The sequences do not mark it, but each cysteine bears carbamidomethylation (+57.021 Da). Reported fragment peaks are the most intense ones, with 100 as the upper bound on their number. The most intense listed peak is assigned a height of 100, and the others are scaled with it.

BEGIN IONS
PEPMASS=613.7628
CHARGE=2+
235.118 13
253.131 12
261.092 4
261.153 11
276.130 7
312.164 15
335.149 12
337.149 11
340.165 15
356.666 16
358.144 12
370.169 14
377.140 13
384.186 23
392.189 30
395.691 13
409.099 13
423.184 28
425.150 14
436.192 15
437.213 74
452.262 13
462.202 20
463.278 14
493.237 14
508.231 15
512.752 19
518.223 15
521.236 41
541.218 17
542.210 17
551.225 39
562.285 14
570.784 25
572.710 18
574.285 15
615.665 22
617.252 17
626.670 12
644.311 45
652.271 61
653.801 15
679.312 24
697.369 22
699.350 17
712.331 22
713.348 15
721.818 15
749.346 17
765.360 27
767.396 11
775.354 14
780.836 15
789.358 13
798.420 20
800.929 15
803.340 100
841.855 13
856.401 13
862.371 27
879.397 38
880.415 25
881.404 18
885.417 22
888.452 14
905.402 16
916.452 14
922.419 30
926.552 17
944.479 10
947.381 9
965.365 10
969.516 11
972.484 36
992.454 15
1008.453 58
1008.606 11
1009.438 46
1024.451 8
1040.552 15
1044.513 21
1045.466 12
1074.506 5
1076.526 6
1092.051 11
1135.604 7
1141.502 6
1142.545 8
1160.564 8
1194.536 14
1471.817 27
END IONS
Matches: {"SMENIMEMNK": "99%"}
Modified residues: none; Elemental formula: C48H83N13O18S3; Calculated monoisotopic mass: 1225.5141 Da; Precursor error: -2.5 ppm; Protein match: Disks large homolog 1 (Dlg1, Q811D0); Stretches of unproven order: S1-M2, N9-K10
Fragment matches: 261.153 y2; 392.189 y3; 521.236 y4; 652.271 y5; 765.360 y6; 862.371 y7-NH3; 879.397 y7; 1008.453 y8

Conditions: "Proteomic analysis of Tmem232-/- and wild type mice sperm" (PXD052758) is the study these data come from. The biological source of the sample is Mus musculus. Sample details: material: sperm from caudal epididymis; time: 8 weeks old; multiplexed genotypes: Tmem232 knockout and wild type. Cleaved with trypsin. Instrument used: timsTOF Pro. Fragment peaks have been charge-reduced to 1+ wherever their charge could be determined.